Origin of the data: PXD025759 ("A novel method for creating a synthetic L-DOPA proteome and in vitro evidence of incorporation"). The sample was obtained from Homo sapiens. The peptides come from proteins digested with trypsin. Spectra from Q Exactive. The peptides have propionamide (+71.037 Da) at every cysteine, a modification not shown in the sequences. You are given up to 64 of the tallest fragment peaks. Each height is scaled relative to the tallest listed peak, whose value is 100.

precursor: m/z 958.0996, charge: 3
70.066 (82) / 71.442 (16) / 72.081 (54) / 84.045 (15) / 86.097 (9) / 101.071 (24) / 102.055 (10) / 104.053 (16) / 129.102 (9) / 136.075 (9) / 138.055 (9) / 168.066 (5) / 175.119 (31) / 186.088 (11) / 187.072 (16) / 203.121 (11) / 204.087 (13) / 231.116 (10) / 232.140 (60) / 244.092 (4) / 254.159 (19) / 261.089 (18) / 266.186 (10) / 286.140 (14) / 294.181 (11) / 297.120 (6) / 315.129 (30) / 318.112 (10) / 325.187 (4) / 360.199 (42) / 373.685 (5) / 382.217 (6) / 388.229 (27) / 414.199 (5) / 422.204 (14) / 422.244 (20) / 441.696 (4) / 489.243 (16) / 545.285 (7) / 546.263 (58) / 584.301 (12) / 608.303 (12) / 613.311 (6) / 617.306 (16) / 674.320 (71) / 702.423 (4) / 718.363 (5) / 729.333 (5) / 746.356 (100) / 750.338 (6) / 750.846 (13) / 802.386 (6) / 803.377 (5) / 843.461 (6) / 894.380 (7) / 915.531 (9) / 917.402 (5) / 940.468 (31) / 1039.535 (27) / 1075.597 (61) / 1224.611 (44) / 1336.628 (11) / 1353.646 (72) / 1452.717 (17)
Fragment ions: 175.119 (y1) | 232.140 (y2) | 360.199 (y3) | 489.243 (y4) | 546.263 (y5) | 617.306 (y6) | 674.320 (y7) | 802.386 (y8) | 254.159 (b2) | 382.217 (b3) | 545.285 (b4) | 746.356 (b6) | 373.685 (b6++) | 422.204 (b7++) | 940.468 (b8) | 1039.535 (b9) | 584.301 (b10++) | 1224.611 (b11) | 1353.646 (b12) | 1452.717 (b13) | 729.333 (b6-NH3) | 1336.628 (b12-NH3) | 718.363 (b13-NH3++) | 186.088 (QG internal) | 187.072 (GE internal) | 203.121 (VM-CO internal) | 231.116 (VM internal) | 244.092 (GAD internal) | 261.089 (ME internal) | 286.140 (GEV internal) | 294.181 (PPV internal) | 297.120 (QGE-H2O internal) | 315.129 (QGE internal) | 318.112 (MEG internal) | 325.187 (PVQ internal) | 414.199 (VQGE internal) | 608.303 (PPVQGE internal) | 70.066 (imm P) | 72.081 (imm V) | 84.045 (imm E-H2O) | 101.071 (imm Q) | 102.055 (imm E) | 104.053 (imm M) | 136.075 (imm Y)
Peptide: RPQYSNPPVQGEVMEGADNQGAGEQGR picked at isotope +1
Est. probability: 0.90
PTMs: none
Calculated monoisotopic mass: 2870.3002 Da
Precursor neutral mass: 2871.277 Da (M+1 peak)